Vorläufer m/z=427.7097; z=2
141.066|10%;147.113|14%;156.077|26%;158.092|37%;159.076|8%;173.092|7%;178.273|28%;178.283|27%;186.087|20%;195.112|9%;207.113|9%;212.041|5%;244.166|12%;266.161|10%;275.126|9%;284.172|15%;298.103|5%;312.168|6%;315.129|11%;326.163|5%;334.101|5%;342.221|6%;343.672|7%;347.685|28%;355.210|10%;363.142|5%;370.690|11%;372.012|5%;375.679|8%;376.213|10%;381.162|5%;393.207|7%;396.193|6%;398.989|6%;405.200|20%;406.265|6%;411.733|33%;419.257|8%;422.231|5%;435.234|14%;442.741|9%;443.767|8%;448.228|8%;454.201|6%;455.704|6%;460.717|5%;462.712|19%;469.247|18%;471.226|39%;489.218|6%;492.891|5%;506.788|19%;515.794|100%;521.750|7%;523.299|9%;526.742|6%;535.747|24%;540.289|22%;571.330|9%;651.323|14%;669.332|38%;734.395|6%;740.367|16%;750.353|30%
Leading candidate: NAENAAHK
How sure: 99%
Mods: none; Elemental formula: C34H55N13O13; Monoisotopic mass: 853.4042 Da; Matched intensity: 25%; Cleavages seen: 6 of 7; Precursor neutral mass: 853.405 Da; Specificity: one end was not made by the enzyme
Fragment ions: 669.332 y6, 158.092 a2, 540.289 y5, 186.087 b2, 740.367 y7, 284.172 y2, 147.113 y1, 651.323 y6-H2O, 370.690 y7++, 315.129 b3, 355.210 y3, 266.161 y2-H2O, 326.163 y6-H2O++, 298.103 b3-NH3

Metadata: Species listed for the study: Homo sapiens and Mus musculus. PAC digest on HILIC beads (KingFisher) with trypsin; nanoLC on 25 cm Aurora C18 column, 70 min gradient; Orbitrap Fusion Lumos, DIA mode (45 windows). Recorded for this sample: genotype: JMJD5 wild type. The digesting enzyme was trypsin. The mass spectrometer used was Orbitrap Fusion Lumos, with HCD as the fragmentation method.